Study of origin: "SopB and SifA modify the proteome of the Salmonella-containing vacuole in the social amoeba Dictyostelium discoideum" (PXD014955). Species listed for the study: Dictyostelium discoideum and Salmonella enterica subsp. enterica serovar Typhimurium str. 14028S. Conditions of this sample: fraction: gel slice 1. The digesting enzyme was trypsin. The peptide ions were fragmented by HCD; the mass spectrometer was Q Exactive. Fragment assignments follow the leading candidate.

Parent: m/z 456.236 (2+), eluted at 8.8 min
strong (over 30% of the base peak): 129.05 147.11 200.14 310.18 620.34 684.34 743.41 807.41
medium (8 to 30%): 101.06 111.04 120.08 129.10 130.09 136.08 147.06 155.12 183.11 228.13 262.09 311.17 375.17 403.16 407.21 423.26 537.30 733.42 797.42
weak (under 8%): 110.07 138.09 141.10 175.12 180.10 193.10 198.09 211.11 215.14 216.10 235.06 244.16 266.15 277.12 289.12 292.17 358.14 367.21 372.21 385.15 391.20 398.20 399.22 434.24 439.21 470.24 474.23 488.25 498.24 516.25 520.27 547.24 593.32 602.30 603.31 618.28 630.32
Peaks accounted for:
  147.11 y1 +K
  310.18 y2 +Y
  423.26 y3 +L
  537.30 y4 +N
  684.34 y5 +M(ox)
  797.42 y6 +L
  399.22 y6²⁺
  228.13 b2 +NL
  375.17 b3 +M(ox)
  602.30 b5 +NL
  129.10 y1-H2O
  130.09 y1-NH3
  292.17 y2-H2O
  520.27 y4-NH3
  620.34 y5-CH4SO
  733.42 y6-CH4SO
  367.21 y6-CH4SO²⁺
  211.11 b2-NH3
  311.17 b3-CH4SO
  358.14 b3-NH3
  200.14 a2
  262.09 M(ox)N internal
  391.20 NLY internal
  488.25 LM(ox)NL internal
  136.08 imm Y
Assignment: NLM(ox)NLYK
Est. probability: 99%
Alternative assignments: none close
Theoretical neutral mass: 910.4582 Da
Intensity explained: 56%
Backbone bonds with an ion: 6 of 6
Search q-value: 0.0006
Precursor neutral mass: 910.457 Da
Order not fixed by the main ion series: none